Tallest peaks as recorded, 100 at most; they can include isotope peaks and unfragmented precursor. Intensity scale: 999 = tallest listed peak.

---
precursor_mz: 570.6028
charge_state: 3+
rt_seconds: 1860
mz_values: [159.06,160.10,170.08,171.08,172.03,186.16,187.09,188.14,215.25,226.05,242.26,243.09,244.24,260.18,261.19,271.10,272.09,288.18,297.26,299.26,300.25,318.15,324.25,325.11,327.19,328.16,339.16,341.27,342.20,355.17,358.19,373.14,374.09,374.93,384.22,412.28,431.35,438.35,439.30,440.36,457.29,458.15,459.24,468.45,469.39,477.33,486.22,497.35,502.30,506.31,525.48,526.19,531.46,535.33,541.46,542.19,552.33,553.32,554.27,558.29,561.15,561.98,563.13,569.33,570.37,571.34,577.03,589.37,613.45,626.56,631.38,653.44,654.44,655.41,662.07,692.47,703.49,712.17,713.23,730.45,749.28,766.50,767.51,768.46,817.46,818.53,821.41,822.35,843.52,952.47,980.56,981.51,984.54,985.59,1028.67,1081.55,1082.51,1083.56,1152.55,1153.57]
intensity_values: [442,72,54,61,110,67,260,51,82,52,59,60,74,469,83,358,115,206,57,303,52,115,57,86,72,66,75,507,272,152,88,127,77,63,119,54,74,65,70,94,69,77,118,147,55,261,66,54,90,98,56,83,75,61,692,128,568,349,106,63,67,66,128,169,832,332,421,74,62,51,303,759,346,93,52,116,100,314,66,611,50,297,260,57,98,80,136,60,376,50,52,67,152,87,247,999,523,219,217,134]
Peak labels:
y8: 1081.55
y8²⁺: 541.46
y8+i: 1082.51
a2: 260.18
immonium W: 159.06
y9²⁺: 577.03
y12²⁺: 712.17
y9: 1152.55
b2: 288.18
y7: 984.54
y6: 821.41
y9+i: 1153.57
y4: 563.13
b4: 459.24
y5: 692.47
y7+i: 985.59
b3-H2O: 327.19
b5: 558.29
y6+i: 822.35
y10²⁺: 626.56
First choice: TWGNVAPYEEMEKR
ID confidence: confident, 99%
Modified residues: none | Chemical formula: C75H112N20O24S | Calculated monoisotopic mass: 1708.7879 Da | Order not fixed by the main ion series: T1-W2, G3-N4, M11-R14

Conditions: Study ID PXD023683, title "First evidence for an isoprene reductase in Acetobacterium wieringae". An anaerobic enrichment culture dominated by Acetobacterium wieringae (with a minor Comamonas sp.) was grown on H2/bicarbonate with or without isoprene to find proteins involved in isoprene reduction to methylbutene. Label-free comparative metaproteomics of replicate cultures from both conditions was combined with metagenome-assembled genomes. Pooled cell aggregates bead-beaten, 30 kDa filter washed, FASP with DTT/iodoacetamide and trypsin; nanoLC C18 30 min gradient, Orbitrap Fusion Lumos positive ESI data-dependent acquisition, label-free. Sample conditions: organism: enrichment culture (Acetobacterium wieringae and Comamonas sp.); material: cells; medium: H2/bicarbonate minimal medium; treatment: no isoprene; time: 10 days. The enzyme used for digestion was trypsin. For these measurements the instrument was Orbitrap Fusion Lumos and fragmentation was done by HCD. MS2 resolution: low (0.5 m/z tolerance).